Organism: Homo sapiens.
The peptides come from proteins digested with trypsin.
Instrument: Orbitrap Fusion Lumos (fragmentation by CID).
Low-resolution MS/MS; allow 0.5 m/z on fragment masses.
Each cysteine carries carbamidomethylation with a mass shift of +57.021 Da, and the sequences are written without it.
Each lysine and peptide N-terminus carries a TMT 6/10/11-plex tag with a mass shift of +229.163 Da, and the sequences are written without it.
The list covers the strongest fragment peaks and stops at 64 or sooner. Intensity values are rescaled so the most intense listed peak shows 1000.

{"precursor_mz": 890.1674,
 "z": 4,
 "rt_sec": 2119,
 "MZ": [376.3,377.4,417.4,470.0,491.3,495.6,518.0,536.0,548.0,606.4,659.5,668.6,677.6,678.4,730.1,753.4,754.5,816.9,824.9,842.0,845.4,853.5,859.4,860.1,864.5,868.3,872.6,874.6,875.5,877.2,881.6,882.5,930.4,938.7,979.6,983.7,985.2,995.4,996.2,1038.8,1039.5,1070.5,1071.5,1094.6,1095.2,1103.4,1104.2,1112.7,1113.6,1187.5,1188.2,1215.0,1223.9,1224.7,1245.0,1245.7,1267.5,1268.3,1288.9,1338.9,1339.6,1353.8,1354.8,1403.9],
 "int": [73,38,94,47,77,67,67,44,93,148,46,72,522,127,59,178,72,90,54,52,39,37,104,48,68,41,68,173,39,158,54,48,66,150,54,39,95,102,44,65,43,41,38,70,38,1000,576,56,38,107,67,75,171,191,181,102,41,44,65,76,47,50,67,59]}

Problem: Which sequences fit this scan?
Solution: SSSSTTASSSPSTVIHGANSEPADSTEM(+15.99)DDK
How sure: 99%
Close rivals: nothing close

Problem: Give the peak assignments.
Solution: 606.4: y3 +DDK, 753.4: y4 +M(+15.99), 983.7: y6 +TE, 1070.5: y7 +S, 1353.8: y10 +PAD, 677.6: y10^2, 1223.9: y21^2, 1112.7: b10, 995.4: b19^2, 1038.8: b20^2 +S, 1103.4: b21^2 +E, 1187.5: b23^2 +PA, 1245.0: b24^2 +D, 1338.9: b26^2 +ST, 864.5: y5-H2O, 754.5: y4 M+1, 1113.6: b10 M+1